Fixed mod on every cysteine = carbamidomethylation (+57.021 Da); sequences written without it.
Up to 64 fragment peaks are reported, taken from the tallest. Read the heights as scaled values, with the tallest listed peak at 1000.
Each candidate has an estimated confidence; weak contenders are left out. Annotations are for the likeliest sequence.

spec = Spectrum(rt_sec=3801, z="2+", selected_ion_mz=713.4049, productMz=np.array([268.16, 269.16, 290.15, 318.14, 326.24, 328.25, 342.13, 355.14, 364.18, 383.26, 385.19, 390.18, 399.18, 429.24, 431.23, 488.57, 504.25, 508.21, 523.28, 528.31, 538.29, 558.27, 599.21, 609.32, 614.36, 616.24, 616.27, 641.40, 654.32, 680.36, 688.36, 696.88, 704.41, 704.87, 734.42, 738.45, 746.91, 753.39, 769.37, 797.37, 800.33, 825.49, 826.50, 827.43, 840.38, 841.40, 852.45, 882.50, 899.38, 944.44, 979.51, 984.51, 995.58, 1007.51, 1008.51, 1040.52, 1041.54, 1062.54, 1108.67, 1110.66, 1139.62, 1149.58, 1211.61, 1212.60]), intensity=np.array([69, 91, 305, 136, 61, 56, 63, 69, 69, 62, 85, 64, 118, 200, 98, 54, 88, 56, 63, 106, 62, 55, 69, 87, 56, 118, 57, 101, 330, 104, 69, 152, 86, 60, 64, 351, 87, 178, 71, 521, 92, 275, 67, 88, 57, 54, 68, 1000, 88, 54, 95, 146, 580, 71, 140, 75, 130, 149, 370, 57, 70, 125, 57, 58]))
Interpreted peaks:
y4	429.24
y5 +V	528.31
y6 +L	641.40
y7 +P	738.45
y8 +S	825.49
y9 +G	882.50
y10 +I	995.58
y11 +L	1108.67
b2 +W(+31.99)V	318.14
b3 +L	431.23
b6 +IGS	688.36
a2	290.15
p-18(2+)	704.41
int. VLIG	383.26
Candidates:
  W(+31.99)VLIGSPLVGQPK (85%)
Mods: dioxidation on W1
Chemical formula: C67H108N16O18
Mass error: -5.3 ppm
Share of listed intensity explained: 44%
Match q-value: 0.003
Species: Homo sapiens
Precursor neutral mass: 1424.795 Da
Stretches of unproven order: W1-V2, G10-K13

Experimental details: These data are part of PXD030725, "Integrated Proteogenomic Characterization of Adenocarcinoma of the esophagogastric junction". Species of origin: Homo sapiens. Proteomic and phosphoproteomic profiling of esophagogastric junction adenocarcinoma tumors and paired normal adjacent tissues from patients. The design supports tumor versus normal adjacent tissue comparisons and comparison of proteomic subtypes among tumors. Sample conditions: material: esophagogastric junction tissue. enzyme=trypsin. Instrument | autoflex.